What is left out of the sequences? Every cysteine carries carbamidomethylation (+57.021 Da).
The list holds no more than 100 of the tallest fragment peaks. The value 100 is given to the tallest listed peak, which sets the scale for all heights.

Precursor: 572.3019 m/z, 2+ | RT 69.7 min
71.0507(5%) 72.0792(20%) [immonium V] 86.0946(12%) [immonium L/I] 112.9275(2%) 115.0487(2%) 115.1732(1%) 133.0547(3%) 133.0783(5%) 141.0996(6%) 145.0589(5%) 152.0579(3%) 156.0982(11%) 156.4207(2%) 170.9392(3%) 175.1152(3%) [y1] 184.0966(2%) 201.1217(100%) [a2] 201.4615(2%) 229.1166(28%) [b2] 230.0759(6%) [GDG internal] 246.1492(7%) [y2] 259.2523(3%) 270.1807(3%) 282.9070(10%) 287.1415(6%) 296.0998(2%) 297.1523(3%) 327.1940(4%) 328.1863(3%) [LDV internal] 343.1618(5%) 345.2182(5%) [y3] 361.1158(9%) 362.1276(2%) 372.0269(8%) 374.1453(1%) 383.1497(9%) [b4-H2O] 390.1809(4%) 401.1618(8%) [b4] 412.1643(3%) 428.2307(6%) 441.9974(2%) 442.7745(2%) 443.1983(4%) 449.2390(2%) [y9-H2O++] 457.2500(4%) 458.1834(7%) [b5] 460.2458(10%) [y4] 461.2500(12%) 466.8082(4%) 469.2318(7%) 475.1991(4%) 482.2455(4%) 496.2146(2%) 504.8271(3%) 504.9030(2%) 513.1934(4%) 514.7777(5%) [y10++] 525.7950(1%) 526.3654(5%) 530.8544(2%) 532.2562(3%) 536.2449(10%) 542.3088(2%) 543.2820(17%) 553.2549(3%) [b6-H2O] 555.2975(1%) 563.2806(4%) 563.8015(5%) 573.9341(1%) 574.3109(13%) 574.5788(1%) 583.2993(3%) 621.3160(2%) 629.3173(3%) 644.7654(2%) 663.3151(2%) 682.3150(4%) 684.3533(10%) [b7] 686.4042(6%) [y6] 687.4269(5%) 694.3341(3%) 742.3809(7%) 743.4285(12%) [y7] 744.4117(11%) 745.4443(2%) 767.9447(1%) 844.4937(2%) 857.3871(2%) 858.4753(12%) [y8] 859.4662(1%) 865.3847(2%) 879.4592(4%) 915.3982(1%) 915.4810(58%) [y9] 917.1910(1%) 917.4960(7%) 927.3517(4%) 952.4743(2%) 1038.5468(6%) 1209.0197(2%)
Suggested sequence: DIGDGILDVAR
Estimated probability: 99%
PTMs: none
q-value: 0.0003
From protein: Citrate synthase (citZ, I3R1Q7)
Position in protein: 75-85
Precursor neutral mass: 1142.589 Da
Residues the ladder does not order: none

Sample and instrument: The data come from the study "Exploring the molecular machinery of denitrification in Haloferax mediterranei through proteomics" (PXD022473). Taxonomy: Haloferax mediterranei ATCC 33500. The sample: strain: R-4 (ATCC 33500); material: membrane fraction (detergent micelles); genotype: wild type; treatment: anaerobic with 50 mM nitrate (denitrifying); time: 6 days anaerobic incubation; medium: 20% salt water with 0.5% yeast extract; extract: Triton X-100 solubilised membrane proteins; method: reversed-phase peptide LC, positive ESI QTOF, Auto MS/MS. Enzymatic digestion was performed using trypsin. The spectra were recorded with CID fragmentation.